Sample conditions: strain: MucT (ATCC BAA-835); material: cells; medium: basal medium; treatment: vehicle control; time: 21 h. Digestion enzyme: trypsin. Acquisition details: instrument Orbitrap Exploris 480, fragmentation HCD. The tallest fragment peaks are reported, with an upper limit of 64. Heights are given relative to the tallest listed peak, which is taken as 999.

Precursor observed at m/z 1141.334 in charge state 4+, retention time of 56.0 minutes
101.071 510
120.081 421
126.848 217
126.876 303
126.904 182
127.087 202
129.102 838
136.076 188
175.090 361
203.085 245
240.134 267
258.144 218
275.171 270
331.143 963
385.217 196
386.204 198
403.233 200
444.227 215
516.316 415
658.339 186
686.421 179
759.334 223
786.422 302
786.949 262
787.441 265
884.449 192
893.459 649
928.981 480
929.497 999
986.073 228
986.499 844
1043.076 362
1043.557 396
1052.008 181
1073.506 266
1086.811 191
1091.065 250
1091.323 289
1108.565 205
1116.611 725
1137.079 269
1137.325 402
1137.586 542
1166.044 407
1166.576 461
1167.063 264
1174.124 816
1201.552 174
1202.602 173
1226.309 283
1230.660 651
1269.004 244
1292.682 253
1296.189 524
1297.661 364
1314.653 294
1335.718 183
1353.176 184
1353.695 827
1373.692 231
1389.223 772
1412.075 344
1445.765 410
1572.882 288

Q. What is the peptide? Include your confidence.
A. AMQIDEAKADQITEKLADMLDFNLPEAVVEREVYGILQQK
ID confidence: 99%
Other candidates: none in contention

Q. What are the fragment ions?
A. 101.071 -> Imm-Q, 120.081 -> Imm-F, 129.102 -> y1-18, 136.076 -> Imm-Y, 175.090 -> a2, 203.085 -> b2, 258.144 -> y2-17, 275.171 -> y2, 331.143 -> b3, 386.204 -> y3-17, 403.233 -> y3, 444.227 -> b4, 516.316 -> y4, 686.421 -> y6, 759.334 -> b7, 884.449 -> b16-18^2, 893.459 -> b16^2, 928.981 -> b17^2, 929.497 -> y16^2, 986.499 -> b18^2, 1043.076 -> y18^2, 1052.008 -> b19^2, 1073.506 -> b10, 1108.565 -> b20^2, 1116.611 -> y19^2, 1137.079 -> parent-17^4, 1137.325 -> parent-17^4+i, 1137.586 -> parent-17^4+2i, 1166.044 -> b21^2, 1174.124 -> y20^2, 1201.552 -> b11, 1230.660 -> y21^2, 1296.189 -> y22^2, 1314.653 -> b12, 1353.176 -> b24^2, 1353.695 -> y23^2, 1373.692 -> y36^3, 1389.223 -> y24^2, 1445.765 -> y25^2

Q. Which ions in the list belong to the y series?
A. y2, y3, y4, y6, y16, y18, y19, y20, y21, y22, y23, y24, y25 and y36.

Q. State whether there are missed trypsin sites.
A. Yes: after K8, K15 and R31 (3 in all).

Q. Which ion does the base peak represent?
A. The ion y16^2 gives the peak at m/z 929.497; it corresponds to the last 16 residues (PEAVVEREVYGILQQK), charge 2+.

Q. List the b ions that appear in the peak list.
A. b2, b3, b4, b7, b10, b11, b12, b16, b17, b18, b19, b20, b21 and b24.